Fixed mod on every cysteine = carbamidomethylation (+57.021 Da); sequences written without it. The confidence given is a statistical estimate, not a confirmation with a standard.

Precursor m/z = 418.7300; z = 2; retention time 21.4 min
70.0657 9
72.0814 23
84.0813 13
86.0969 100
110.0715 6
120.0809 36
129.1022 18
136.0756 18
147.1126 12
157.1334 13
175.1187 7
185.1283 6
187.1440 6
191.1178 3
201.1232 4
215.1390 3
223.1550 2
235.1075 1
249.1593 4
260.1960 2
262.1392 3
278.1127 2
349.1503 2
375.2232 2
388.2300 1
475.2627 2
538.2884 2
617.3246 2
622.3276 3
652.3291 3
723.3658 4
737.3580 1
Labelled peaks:
mz,ion
147.11,y1
262.14,y2
375.22,y3
538.29,y4
652.33,y5
723.37,y6
185.13,b2
129.10,y1-H2O
157.13,a2
278.11,int. NY
349.15,int. ANY
84.08,immonium K-NH3
86.10,immonium L/I
136.08,immonium Y
Potential peptides:
* LANYLDK (prob. 0.99)
Modifications: none
Elemental formula: C38H61N9O12
Monoisotopic mass: 835.4440 Da
Precursor mass error: +1.8 ppm
Matched intensity: 63%
Bond coverage: 6 of 6
Protein: Keratin 24 (KRT24, F1MFW9)
Residues: 151-157
Protein's organism: Bos taurus
Stretches of unproven order: none

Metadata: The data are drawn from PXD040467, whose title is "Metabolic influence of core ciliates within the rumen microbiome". Organism(s): Bos taurus. Recorded for this sample: material: rumen fluid; extract: SDS lysate, in-gel tryptic digest. Protein digestion was performed with trypsin. Tandem mass spectra were obtained on Q Exactive HF.